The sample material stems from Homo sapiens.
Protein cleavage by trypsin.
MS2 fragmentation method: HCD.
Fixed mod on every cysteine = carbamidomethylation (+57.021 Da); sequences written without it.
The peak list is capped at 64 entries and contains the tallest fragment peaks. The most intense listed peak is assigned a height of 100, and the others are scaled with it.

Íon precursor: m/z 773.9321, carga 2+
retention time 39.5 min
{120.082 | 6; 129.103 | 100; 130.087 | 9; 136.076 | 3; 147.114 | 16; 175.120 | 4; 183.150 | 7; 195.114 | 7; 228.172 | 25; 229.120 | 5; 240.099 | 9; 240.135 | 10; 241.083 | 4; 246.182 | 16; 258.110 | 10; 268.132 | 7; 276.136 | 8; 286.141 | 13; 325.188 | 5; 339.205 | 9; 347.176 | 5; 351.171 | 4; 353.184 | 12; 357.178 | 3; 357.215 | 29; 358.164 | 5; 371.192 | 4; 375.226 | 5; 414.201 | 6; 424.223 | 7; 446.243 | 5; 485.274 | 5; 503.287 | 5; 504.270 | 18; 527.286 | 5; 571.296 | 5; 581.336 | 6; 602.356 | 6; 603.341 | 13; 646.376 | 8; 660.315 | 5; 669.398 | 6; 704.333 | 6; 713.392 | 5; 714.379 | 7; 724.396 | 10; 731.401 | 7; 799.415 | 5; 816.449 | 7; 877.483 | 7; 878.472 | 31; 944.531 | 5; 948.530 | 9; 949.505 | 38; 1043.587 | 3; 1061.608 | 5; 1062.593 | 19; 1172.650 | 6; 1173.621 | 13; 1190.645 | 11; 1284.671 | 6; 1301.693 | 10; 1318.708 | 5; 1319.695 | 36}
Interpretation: VKEQLAFQVEQ[Deamidated]VK (prob. 0.99)
PTMs: deamidation on Q11
Intensity explained: 78%
Protein's organism: Homo sapiens
Observed mass: 1545.850 Da
Residues the ladder does not order: none
Peak annotations: 120.082 -> immonium F, 129.103 -> y1-H2O, 130.087 -> y1-NH3, 147.114 -> y1, 228.172 -> b2, 229.120 -> int(VE), 240.099 -> int(EQ-H2O), 246.182 -> y2, 258.110 -> int(EQ), 276.136 -> int(FQ), 339.205 -> b3-H2O, 347.176 -> int(AFQ), 353.184 -> int(EQL-H2O), 357.178 -> int(QVE), 357.215 -> b3, 358.164 -> int(VEQ[Deamidated]), 371.192 -> int(EQL), 375.226 -> y3, 446.243 -> int(AFQV), 485.274 -> b4, 504.270 -> y4, 581.336 -> b5-NH3, 603.341 -> y5, 669.398 -> b6, 713.392 -> y6-H2O, 714.379 -> y6-NH3, 724.396 -> y12++, 731.401 -> y6, 878.472 -> y7, 944.531 -> b8, 949.505 -> y8, 1043.587 -> b9, 1062.593 -> y9, 1172.650 -> b10, 1173.621 -> y10-NH3, 1190.645 -> y10, 1284.671 -> b11-NH3, 1301.693 -> b11, 1319.695 -> y11